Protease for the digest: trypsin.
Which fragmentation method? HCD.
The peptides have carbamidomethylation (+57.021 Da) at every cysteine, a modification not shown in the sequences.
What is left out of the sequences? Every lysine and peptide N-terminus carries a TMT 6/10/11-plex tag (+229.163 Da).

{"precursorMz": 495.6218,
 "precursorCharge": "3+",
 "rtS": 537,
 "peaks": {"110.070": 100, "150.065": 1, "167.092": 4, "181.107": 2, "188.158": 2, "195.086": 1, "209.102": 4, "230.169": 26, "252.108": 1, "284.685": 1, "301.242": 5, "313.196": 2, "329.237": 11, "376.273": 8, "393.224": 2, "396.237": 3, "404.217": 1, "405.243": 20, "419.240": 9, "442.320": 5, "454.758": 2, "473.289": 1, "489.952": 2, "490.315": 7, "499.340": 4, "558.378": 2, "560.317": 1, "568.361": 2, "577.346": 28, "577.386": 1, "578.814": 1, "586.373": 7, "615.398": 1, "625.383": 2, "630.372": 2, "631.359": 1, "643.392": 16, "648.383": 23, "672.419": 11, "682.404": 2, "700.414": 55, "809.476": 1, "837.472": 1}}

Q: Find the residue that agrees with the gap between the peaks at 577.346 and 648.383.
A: The step is 71.037; alanine (A) has residue mass 71.037 and matches it.

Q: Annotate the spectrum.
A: 376.27 y1, 490.32 y2, 577.35 y3, 648.38 y4, 393.22 y5^2, 578.81 y10^2, 329.24 b1, 442.32 b2, 499.34 b3, 586.37 b4, 643.39 b5, 700.41 b6, 837.47 b7, 419.24 b7^2, 454.76 b8^2, 473.29 y2-17, 560.32 y3-17, 630.37 y4-18, 631.36 y4-17, 568.36 b4-18, 625.38 b5-18, 682.40 b6-18, 301.24 a1, 558.38 a4, 615.40 a5, 672.42 a6, 809.48 a7, 167.09 int GH-28, 181.11 int HA-28, 195.09 int GH, 209.10 int HA, 252.11 int GGH, 110.07 H immonium, 230.17 intact tag

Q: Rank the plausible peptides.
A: VLGSGGHASNK (very strong, 99%)

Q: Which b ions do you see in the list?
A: b1, b2, b3, b4, b5, b6, b7 and b8.